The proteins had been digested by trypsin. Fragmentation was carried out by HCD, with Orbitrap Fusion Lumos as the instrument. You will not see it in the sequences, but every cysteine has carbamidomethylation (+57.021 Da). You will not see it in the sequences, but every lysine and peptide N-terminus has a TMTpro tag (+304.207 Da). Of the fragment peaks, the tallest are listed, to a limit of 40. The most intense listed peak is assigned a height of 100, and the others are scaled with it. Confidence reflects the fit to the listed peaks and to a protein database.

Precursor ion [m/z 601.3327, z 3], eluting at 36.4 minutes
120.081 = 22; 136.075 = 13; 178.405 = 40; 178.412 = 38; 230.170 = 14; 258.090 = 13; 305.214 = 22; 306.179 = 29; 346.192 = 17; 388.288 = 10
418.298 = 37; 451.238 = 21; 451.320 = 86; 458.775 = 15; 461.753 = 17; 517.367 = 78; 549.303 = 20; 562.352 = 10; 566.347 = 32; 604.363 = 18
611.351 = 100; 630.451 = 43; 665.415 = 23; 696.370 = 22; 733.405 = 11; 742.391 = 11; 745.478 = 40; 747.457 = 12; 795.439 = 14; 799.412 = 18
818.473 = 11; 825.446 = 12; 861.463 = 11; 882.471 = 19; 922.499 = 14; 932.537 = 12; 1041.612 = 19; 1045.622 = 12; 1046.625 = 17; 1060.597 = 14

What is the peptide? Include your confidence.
{"LVIDNGSGMCK": "almost certain"}

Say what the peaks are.
whole tag at 305.21, y2^2 at 306.18, b1 at 418.30, y1 at 451.32, b2 at 517.37, y2 at 611.35, b3 at 630.45, y3 at 742.39, b4 at 745.48, y4 at 799.41, b8 at 1060.60

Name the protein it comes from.
Actin, cytoplasmic 2 (ACTG1, P63261), residues 8 to 18 (shared; other genes: 5).